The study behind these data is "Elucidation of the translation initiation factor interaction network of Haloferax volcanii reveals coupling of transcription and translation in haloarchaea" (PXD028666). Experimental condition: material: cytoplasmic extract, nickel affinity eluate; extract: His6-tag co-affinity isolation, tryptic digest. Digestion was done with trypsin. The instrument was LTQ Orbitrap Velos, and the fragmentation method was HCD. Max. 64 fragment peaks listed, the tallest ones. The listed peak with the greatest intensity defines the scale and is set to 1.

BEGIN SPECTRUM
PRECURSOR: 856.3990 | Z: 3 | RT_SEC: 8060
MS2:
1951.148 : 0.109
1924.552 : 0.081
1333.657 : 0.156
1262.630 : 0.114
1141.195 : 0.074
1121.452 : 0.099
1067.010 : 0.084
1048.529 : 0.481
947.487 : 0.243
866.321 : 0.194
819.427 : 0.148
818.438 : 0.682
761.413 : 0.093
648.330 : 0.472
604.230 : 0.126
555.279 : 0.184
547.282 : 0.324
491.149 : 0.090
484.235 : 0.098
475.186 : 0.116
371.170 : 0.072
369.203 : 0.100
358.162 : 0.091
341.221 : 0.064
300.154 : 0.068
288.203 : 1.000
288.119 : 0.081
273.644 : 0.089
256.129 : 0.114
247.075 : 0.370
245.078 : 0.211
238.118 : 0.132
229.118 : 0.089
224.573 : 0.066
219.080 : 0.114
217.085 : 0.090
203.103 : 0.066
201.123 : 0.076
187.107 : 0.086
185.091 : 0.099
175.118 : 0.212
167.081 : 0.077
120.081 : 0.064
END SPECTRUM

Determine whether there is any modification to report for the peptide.
Nope.

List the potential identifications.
{"MDIDEFDPSAIADVTEGLTGSDLR": "99%"}

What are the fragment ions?
120.081,imm. F
167.081,internal-PS-H2O
175.118,y1
185.091,internal-PS
201.123,internal-VT
219.080,a2
229.118,internal-DI
238.118,internal-PSA-H2O
245.078,internal-DE
247.075,b2
256.129,internal-PSA
288.119,internal-TEG
288.203,y2
300.154,internal-IAD
358.162,internal-IDE
475.186,b4
547.282,y5
555.279,internal-PSAIAD
604.230,b5
648.330,y6
761.413,y7
818.438,y8
866.321,b7
947.487,y9
1048.529,y10
1121.452,b10
1262.630,y12
1333.657,y13